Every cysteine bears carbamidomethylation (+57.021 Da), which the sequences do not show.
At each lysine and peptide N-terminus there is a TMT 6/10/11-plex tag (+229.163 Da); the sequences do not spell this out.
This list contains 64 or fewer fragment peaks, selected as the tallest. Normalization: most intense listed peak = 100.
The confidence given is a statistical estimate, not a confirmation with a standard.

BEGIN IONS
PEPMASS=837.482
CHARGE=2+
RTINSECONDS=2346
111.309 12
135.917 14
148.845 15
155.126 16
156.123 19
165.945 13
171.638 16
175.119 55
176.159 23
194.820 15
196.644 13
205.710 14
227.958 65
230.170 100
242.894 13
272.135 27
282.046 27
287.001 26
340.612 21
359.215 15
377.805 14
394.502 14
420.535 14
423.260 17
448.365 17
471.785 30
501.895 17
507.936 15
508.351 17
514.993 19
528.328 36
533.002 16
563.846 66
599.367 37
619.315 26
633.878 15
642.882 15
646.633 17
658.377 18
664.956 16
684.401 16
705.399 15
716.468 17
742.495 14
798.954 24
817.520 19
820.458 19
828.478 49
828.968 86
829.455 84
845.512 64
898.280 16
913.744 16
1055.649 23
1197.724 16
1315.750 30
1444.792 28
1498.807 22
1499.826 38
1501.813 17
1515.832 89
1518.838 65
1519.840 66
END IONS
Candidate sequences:
* EKEPIAASTNR - 0.99
Modifications: only the fixed ones | Monoisotopic mass: 1672.9514 Da | Bonds covered: 8 of 10 | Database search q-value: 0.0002 | Source protein: Spectrin alpha chain (alpha-Spec, P13395) | Position in protein: 805-815 | Neutral mass: 1672.949 Da
Identified fragments: y1 (175.119) | intact tag (230.170) | y2-NH3 (272.135) | b1 (359.215) | b5 2+ (528.328) | b6 2+ (563.846) | b7 2+ (599.367) | y6 (619.315) | b8-H2O 2+ (633.878) | b8 2+ (642.882) | y10 2+ (658.377) | b9-H2O 2+ (684.401) | b2 (716.468) | a3 (817.520) | prec-H2O 2+ (828.478) | prec-NH3 2+ (828.968) | y8 (829.455) | b3 (845.512) | b5 (1055.649) | b7 (1197.724) | y10 (1315.750)

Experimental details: Source species: Drosophila melanogaster. Conditions of this sample: material: embryos; time: 18-24 h after egg laying; extract: anti-HA immunoprecipitation; mixed conditions: BRWD3-HA IP and Oregon-R control IP, 3 replicates each. Proteins were digested with trypsin. The instrument in this experiment was Orbitrap Fusion; ions were fragmented by HCD.